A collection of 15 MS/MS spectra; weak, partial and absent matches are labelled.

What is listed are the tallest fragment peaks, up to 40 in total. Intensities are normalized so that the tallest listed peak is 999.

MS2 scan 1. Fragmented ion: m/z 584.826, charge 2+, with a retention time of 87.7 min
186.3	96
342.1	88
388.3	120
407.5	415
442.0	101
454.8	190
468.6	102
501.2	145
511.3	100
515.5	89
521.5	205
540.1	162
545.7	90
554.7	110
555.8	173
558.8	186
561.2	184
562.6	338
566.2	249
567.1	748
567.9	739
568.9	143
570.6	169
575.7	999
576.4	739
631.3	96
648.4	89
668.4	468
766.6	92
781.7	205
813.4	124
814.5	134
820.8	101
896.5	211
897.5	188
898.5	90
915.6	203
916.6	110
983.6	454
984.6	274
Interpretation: NASDLFPAVVK(+8.01) (near certain)
Monoisotopic mass: 1167.6379 Da; Matched intensity: 39%; Backbone bonds with an ion: 6 of 10; Organism: Mus musculus; Precursor neutral mass: 1167.637 Da; Order not shown by the fragments: N1-A2, P7-V9, V10-K11
Fragment matches: b2 186.3, b4 388.3, b5 501.2, y5 521.5, precursor-18^2 575.7, b6-17 631.3, b6 648.4, y6 668.4, y7 781.7, y8 896.5, b9 915.6, b9 M+1 916.6, y9 983.6, y9 M+1 984.6

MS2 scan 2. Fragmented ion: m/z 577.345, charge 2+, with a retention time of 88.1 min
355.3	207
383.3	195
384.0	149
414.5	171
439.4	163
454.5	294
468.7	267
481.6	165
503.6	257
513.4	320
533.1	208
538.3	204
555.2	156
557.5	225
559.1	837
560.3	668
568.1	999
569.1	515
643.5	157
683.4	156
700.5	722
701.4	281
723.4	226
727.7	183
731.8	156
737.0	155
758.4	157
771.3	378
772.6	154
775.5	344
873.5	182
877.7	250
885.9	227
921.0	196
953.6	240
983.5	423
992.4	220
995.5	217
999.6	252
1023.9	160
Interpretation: AVVLAGFGGLNK(+8.01) (near certain)
Monoisotopic mass: 1152.6746 Da; Matched intensity: 38%; Backbone bonds with an ion: 7 of 11; Organism: Mus musculus; Precursor neutral mass: 1152.675 Da; Order not shown by the fragments: A1-V2, V3-L4, F7-G8, L10-N11
Fragment matches: a4 355.3, b4 383.3, y4 439.4, b5 454.5, precursor-18^2 568.1, y6 643.5, y7-17 683.4, y7 700.5, y7 M+1 701.4, y8 771.3, b9 772.6, y10 983.5, b11 999.6

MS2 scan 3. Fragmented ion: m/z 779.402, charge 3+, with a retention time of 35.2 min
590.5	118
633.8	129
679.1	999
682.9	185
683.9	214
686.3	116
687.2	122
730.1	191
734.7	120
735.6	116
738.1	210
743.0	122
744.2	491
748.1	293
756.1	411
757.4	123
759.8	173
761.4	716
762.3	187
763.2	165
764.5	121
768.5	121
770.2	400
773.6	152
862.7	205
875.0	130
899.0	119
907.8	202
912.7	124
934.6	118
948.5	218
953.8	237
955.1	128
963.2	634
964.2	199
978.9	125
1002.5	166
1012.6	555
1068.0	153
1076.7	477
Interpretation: SPQVTTENITTNTK(+8.01)PQTSTSGK(+8.01) (very likely)
Monoisotopic mass: 2335.1838 Da; Matched intensity: 23%; Backbone bonds with an ion: 6 of 21; Organism: Mus musculus; Precursor neutral mass: 2335.184 Da; Order not shown by the fragments: S1-P2, T6-I9, T10-Q16, T17-K22
Fragment matches: y13^2 683.9, precursor-18^3 773.6, b16^2 875.0, y17^2 912.7, y18^2 963.2, y19^2 1012.6, y20^2 1076.7

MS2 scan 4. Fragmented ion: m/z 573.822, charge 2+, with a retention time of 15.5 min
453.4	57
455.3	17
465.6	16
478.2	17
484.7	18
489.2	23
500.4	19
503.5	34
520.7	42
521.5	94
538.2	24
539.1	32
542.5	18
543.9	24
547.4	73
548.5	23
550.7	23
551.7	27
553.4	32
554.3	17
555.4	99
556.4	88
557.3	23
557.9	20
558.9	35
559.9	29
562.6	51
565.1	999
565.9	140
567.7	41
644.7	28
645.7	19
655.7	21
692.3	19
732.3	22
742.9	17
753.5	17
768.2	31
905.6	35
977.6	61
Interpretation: not identified
Precursor neutral mass: 1145.629 Da

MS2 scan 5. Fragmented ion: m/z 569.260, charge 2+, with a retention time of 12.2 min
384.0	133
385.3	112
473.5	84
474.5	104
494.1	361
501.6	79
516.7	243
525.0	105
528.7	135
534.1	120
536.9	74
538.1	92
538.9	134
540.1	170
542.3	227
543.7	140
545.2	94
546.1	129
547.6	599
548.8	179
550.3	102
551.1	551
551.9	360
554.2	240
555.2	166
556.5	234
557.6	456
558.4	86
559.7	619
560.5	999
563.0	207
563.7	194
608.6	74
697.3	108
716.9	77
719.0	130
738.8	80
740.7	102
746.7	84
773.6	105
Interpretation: no confident match
Precursor neutral mass: 1136.505 Da

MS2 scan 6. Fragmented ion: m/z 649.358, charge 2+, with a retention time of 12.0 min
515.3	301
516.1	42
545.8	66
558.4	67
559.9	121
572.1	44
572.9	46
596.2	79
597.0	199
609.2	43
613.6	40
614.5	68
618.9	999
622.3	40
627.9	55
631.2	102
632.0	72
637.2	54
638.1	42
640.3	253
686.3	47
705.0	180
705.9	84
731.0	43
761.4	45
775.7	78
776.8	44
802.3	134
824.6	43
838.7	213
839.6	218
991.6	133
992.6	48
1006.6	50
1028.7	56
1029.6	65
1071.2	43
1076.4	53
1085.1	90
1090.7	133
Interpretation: AK(+8.01)VGAAEEELHK(+8.01) (toss-up)
Precursor neutral mass: 1296.701 Da
Fragment matches: y10^2 545.8, precursor-18^2 640.3, y9 991.6, y9 M+1 992.6, b10 1006.6, y10 1090.7

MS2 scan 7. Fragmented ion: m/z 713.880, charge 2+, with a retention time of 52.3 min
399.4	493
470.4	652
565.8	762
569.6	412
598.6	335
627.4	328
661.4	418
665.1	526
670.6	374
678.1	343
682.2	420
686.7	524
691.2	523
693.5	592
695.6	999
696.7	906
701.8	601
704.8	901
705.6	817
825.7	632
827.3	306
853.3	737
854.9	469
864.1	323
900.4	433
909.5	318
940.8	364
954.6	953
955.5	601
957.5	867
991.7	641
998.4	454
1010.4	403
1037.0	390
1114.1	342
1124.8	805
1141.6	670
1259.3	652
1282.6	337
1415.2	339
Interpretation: SSQGLEQQVAITR(+10.01) (near certain)
Monoisotopic mass: 1425.7451 Da; Matched intensity: 34%; Backbone bonds with an ion: 8 of 12; Organism: Mus musculus; Precursor neutral mass: 1425.745 Da; Order not shown by the fragments: S2-Q3, G4-L5, T12-R13
Fragment matches: y3 399.4, y4 470.4, y5 569.6, y12^2 670.6, precursor-18^2 704.8, y7 825.7, y8 954.6, y8 M+1 955.5, b9 957.5, y10 1124.8, b11 1141.6

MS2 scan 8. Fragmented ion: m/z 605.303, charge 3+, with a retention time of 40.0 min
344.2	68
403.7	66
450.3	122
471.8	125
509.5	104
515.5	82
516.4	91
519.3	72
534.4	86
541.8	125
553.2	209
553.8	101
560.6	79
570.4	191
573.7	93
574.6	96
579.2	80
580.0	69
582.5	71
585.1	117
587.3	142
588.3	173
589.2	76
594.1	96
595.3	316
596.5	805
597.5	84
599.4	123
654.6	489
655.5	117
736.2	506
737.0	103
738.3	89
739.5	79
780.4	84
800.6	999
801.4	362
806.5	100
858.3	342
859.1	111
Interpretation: VDEYDYSK(+8.01)PIQGQQK(+8.01) (near certain)
Monoisotopic mass: 1812.8865 Da; Matched intensity: 57%; Backbone bonds with an ion: 9 of 14; Organism: Mus musculus; Precursor neutral mass: 1812.887 Da; Order not shown by the fragments: D5-Y6, Q11-K15
Fragment matches: b3 344.2, y7^2 403.7, y4-18 450.3, y8^2 471.8, y9^2 515.5, b9^2 553.2, y5 596.5, y5 M+1 597.5, precursor-18^3 599.4, y11^2 654.6, y12^2 736.2, y13^2 800.6, y7 806.5, y14^2 858.3

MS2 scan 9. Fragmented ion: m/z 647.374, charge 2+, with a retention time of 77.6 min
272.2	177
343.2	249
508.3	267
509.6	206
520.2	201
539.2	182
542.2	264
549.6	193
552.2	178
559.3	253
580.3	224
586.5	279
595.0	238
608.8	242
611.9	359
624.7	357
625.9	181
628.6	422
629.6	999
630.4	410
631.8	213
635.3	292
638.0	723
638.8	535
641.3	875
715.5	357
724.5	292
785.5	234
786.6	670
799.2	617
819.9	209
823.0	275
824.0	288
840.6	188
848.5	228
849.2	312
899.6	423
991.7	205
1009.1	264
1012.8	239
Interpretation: AAPGLSVRAGAAPR (long shot) or VVVPELSAGVASR(+10.01) (long shot)
Precursor neutral mass: 1292.733 Da
Fragment matches (first sequence): y2 272.2, y3 343.2, y6 542.2, y13^2 611.9, precursor-18^2 638.0

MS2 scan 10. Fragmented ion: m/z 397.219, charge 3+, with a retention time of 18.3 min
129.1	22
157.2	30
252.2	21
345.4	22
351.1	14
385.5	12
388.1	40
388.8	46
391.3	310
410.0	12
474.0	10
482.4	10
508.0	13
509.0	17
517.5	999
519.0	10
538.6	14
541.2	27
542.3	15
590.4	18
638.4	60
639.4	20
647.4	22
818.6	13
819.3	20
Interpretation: GVSQAVEHINK(+8.01) (near certain)
Monoisotopic mass: 1188.6342 Da; Matched intensity: 78%; Backbone bonds with an ion: 1 of 10; Precursor neutral mass: 1188.635 Da; Order not shown by the fragments: G1-V2, S3-K11
Fragment matches: a2 129.1, b2 157.2, y2-17 252.2, y9^3 345.4, precursor-18^3 391.3, y9^2 517.5

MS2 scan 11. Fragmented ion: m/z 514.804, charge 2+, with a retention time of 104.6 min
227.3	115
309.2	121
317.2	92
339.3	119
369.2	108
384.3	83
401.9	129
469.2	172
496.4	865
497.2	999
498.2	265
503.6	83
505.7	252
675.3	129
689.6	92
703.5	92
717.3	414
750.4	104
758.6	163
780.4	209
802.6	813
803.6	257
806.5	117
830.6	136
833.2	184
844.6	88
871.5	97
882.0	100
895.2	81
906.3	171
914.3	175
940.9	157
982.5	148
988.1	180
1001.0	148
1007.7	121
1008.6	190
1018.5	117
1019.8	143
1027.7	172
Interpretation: none found
Precursor neutral mass: 1027.593 Da

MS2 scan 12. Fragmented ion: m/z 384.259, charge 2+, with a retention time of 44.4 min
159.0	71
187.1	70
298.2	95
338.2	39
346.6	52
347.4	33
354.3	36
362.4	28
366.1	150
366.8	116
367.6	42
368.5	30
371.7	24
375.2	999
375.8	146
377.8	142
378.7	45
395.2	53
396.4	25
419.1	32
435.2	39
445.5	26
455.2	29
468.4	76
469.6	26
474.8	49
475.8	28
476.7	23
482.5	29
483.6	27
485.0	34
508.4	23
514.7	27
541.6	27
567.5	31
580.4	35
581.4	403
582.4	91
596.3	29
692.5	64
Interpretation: SVTLLVK(+8.01) (likely)
Precursor neutral mass: 766.503 Da
Fragment matches: a2 159.0, b2 187.1, precursor-18^2 375.2, y5 581.4, y5 M+1 582.4

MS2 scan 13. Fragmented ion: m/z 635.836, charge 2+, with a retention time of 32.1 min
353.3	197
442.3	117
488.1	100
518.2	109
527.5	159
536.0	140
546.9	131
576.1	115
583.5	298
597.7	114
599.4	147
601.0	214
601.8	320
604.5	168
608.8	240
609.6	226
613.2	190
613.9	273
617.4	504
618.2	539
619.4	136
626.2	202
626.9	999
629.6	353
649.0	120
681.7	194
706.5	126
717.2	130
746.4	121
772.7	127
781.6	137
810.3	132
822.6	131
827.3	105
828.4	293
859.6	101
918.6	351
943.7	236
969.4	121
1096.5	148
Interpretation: R(+10.01)ADTYELQVR(+10.01) (long shot)
Precursor neutral mass: 1269.657 Da
Fragment matches: b3 353.3, b5-18 599.4, b5 617.4, precursor-18^2 626.9, b6 746.4, b7 859.6, y7 918.6, b8-18 969.4

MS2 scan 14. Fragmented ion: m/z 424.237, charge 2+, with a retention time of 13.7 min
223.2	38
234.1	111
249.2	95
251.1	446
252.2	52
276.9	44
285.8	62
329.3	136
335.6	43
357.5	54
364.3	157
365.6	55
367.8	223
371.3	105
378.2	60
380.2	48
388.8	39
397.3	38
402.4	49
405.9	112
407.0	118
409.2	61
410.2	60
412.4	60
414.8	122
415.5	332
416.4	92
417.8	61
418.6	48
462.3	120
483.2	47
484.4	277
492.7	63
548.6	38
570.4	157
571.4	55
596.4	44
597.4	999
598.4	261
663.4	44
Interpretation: LHISPDR(+10.01) (near certain)
Monoisotopic mass: 846.4587 Da; Matched intensity: 58%; Backbone bonds with an ion: 6 of 6; Organism: Mus musculus; Precursor neutral mass: 846.459 Da; Order not shown by the fragments: none
Fragment matches: a2 223.2, b2 251.1, b3 364.3, y6^2 367.8, y3-17 380.2, y3 397.3, precursor-18^2 415.5, y4 484.4, b5 548.6, y5 597.4, y5 M+1 598.4, b6 663.4

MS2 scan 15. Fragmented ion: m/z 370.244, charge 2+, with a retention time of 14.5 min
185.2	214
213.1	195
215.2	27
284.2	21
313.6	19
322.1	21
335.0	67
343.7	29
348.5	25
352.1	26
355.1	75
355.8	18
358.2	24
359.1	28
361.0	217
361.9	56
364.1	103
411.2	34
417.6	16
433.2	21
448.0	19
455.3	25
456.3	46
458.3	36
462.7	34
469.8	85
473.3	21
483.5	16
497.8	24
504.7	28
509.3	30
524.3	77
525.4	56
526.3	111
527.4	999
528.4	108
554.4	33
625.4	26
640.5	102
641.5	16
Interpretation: VLATVTK(+8.01) (near certain)
Monoisotopic mass: 738.4731 Da; Matched intensity: 61%; Backbone bonds with an ion: 3 of 6; Organism: Mus musculus; Precursor neutral mass: 738.473 Da; Order not shown by the fragments: T4-K7
Fragment matches: a2 185.2, b2 213.1, b3 284.2, precursor-18^2 361.0, y5-18 509.3, y5 527.4, y5 M+1 528.4, y6 640.5, y6 M+1 641.5

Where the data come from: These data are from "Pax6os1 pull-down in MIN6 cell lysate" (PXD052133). Source organism: Mus musculus. RNA pull-down to identify proteins binding the lncRNA Pax6os1 in the mouse insulinoma beta cell line MIN6. In vitro transcribed aptamer-tagged Pax6os1 or a control Slc16a1 3' UTR RNA was incubated with heavy or light SILAC-labelled MIN6 lysates respectively, and the eluates were mixed and analysed in two replicate sets. Experimental condition: strain: MIN6; material: cell lysate; treatment: RNA pull-down; bait: Pax6os1 (heavy) mixed with Slc16a1 3' UTR control (light). Cleaved with trypsin. Run on Orbitrap Fusion, fragmented with CID. Fragment m/z values are accurate only to about 0.5.